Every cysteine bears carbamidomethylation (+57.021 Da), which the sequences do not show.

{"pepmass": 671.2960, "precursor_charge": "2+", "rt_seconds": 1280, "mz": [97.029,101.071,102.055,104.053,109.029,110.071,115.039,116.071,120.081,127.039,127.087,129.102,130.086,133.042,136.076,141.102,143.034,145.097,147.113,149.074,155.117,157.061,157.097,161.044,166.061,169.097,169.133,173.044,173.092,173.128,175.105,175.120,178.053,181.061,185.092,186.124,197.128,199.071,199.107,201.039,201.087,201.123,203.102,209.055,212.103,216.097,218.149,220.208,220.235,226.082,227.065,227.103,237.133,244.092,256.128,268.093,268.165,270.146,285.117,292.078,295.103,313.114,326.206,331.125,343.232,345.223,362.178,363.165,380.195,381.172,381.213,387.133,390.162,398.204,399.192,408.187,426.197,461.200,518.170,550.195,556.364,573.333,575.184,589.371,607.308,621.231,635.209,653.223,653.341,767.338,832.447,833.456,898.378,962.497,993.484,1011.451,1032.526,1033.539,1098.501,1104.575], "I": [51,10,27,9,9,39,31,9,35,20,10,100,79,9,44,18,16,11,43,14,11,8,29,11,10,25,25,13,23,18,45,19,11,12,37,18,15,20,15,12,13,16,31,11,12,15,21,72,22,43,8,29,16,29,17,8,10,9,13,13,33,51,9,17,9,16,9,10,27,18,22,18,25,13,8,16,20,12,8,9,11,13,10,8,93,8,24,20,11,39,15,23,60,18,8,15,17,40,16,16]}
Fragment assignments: 147.11 [y1], 218.15 [y2], 381.21 [y3], 607.31 [y5], 767.34 [y6], 898.38 [y7], 1098.50 [y9], 244.09 [b2], 331.13 [b3], 129.10 [y1-H2O], 130.09 [y1-NH3], 201.12 [y2-NH3], 226.08 [b2-H2O], 227.07 [b2-NH3], 313.11 [b3-H2O], 426.20 [b4-H2O], 102.06 [a1], 216.10 [a2], 387.13 [internal-CPE], 390.16 [internal-PEY], 461.20 [internal-PEYA], 518.17 [internal-MCPE], 550.20 [internal-CPEY], 104.05 [imm(M)], 133.04 [imm(C(cam))], 136.08 [imm(Y)]
Proposed peptide: ENSIMCPEYAK (confidence 99%)
Molecular formula: C56H88N14O20S2
Calculated mass: 1340.5741 Da
Precursor error: +2.5 ppm
Source protein: Phosphoinositide phospholipase C (PF3D7_1013500, Q8IJR0)
Taxon: Plasmodium falciparum

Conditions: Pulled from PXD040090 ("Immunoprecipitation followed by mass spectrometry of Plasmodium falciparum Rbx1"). Organism: Plasmodium falciparum 3D7. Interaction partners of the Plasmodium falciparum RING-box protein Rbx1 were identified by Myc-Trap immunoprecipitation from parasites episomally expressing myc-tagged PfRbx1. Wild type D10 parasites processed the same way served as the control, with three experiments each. Cleavage enzyme: trypsin. Fragment spectra were generated by HCD and measured on Q Exactive HF.